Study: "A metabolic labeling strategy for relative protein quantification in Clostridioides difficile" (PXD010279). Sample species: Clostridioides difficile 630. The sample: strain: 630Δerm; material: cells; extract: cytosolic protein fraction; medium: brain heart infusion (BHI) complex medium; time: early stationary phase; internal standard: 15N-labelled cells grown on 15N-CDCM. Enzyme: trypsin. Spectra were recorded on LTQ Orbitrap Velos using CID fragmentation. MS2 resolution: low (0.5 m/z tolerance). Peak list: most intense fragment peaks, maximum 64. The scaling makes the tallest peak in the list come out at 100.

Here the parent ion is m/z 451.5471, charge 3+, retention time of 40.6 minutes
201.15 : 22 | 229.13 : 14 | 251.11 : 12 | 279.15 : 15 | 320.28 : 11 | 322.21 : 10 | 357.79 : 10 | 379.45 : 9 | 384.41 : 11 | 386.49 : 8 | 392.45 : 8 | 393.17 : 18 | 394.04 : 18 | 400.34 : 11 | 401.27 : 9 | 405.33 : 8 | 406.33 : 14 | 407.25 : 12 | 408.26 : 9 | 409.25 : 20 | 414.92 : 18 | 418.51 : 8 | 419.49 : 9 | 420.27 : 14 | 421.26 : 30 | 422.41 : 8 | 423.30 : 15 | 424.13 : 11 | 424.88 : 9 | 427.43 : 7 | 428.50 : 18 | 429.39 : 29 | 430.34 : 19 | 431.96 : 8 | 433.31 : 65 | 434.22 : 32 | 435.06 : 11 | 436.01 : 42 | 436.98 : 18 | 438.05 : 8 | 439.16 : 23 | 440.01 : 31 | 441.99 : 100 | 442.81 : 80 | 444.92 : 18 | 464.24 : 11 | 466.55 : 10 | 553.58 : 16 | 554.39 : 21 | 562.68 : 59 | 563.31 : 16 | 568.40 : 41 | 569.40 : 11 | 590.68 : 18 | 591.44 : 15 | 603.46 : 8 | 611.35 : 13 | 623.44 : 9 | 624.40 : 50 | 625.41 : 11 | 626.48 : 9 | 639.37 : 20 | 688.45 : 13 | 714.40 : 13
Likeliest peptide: DIENNQAM(ox)VFR
Estimated probability: 99%
Mods: oxidation on M8; Elemental formula: C56H89N17O20S; Error: +0.3 ppm; Backbone bonds with an ion: 5 of 10; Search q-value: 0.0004; Protein match: Proline--tRNA ligase 2 (proS2, Q18CD7); Residues: 357-367; Protein's organism: Clostridioides difficile; Precursor neutral mass: 1351.619 Da
Peak identities:
- a2, 201.15
- b2, 229.13
- y5²⁺, 320.28
- y2, 322.21
- b6²⁺, 357.79
- y6²⁺ or b7-H2O²⁺, 384.41
- b7²⁺, 393.17
- y3, 421.26
- y3 iso1, 422.41
- y9²⁺, 562.68
- y4, 568.40
- y4 iso1, 569.40
- y5, 639.37
- b6, 714.40